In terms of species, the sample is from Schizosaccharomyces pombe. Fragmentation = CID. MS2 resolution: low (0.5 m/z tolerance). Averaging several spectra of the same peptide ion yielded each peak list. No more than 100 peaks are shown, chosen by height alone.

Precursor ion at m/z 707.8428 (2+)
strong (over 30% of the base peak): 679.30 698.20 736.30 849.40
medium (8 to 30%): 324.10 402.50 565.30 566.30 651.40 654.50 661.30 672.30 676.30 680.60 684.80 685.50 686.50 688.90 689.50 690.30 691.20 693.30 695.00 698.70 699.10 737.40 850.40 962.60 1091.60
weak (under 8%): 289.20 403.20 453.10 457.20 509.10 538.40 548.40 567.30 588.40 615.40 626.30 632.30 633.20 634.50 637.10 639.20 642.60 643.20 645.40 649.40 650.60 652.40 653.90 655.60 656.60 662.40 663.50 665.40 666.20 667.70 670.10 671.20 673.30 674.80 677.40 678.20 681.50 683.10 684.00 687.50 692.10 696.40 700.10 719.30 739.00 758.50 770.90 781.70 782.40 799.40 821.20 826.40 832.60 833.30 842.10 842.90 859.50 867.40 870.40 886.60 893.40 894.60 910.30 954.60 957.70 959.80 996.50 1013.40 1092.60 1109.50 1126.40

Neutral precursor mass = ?
Multiplying (m/z − 1.00728) by 2 gives a neutral mass of 1413.671 Da.

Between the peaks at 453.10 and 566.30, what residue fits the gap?
Measured gap 113.20 versus residue mass 113.08: a match to leucine or isoleucine (L/I).

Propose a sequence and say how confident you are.
YC(+57.02)ELIGNYLNR, probability 99%

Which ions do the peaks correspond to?
289.20 = y2 | 565.30 = y4 | 679.30 = y5 | 849.40 = y7 | 962.60 = y8 | 1091.60 = y9 | 324.10 = b2 | 453.10 = b3 | 566.30 = b4 | 850.40 = b7 | 1013.40 = b8 | 661.30 = b5-H2O | 833.30 = b7-NH3 | 996.50 = b8-NH3 | 1109.50 = b9-NH3 | 736.30 = y6 or b6 | 698.70 = prec-H2O^2 | 567.30 = b4 M+1 | 1092.60 = y9 M+1

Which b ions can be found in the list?
b2, b3, b4, b7 and b8.